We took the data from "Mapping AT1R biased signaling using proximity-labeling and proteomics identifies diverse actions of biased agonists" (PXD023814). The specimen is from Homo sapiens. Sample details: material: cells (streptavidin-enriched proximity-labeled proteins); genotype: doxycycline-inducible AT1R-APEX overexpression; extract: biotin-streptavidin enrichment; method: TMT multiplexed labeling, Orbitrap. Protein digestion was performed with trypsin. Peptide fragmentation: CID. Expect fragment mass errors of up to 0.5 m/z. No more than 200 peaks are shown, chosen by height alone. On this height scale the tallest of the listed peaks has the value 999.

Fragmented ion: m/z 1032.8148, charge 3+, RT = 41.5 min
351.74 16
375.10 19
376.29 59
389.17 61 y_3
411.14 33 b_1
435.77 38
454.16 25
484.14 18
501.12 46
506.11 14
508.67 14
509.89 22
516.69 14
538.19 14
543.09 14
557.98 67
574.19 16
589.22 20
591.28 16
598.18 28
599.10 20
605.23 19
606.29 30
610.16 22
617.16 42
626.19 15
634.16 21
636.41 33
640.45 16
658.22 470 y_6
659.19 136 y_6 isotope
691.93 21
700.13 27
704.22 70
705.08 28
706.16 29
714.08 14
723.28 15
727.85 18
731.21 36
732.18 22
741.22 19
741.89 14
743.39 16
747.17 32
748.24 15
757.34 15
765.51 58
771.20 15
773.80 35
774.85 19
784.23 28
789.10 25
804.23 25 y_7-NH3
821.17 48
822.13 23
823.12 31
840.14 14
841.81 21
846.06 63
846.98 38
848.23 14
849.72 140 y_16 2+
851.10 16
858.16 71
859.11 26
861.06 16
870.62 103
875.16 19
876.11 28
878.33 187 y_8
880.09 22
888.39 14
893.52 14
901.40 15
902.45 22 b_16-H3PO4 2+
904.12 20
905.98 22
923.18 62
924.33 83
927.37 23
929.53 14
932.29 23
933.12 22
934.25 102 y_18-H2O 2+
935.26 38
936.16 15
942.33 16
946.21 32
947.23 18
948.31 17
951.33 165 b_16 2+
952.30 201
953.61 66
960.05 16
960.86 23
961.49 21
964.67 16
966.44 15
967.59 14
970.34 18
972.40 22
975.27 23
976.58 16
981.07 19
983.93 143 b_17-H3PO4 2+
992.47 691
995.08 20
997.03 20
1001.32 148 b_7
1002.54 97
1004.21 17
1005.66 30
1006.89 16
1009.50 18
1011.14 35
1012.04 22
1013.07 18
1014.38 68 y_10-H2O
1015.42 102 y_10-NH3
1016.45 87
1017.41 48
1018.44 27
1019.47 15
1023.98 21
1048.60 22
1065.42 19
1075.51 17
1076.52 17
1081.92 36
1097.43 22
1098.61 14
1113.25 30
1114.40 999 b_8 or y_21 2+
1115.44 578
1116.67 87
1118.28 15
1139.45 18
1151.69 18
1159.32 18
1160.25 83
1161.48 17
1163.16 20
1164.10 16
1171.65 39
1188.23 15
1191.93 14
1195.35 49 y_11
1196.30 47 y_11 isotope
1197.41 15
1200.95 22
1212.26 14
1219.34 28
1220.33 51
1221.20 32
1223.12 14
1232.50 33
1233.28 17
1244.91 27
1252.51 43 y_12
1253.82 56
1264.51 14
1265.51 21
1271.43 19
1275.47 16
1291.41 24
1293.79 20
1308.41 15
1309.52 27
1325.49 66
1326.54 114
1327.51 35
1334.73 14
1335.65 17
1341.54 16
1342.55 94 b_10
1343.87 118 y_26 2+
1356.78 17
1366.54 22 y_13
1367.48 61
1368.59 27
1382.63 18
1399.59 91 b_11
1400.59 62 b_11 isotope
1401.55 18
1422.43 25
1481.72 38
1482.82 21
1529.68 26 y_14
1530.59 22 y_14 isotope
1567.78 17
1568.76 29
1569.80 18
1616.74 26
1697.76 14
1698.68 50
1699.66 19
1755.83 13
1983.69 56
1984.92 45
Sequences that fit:
  (tmt)-T(ph)PPPPAMIPMGPAYNGYPGGYPGDVDR 0.85
PTMs: a TMT 6/10/11-plex tag on the N-terminus and phosphorylation on T1; Molecular formula: C134[13C]4H204N32[15N]O42PS2; Theoretical neutral mass: 3095.4125 Da; Bonds covered: 11 of 26; Taxon: Homo sapiens; Neutral mass: 3095.423 Da; Residues whose order the peaks leave open: P2-M7, I8-M10, P12-A13, Y17-G19, G20-Y21, P22-D24, V25-R27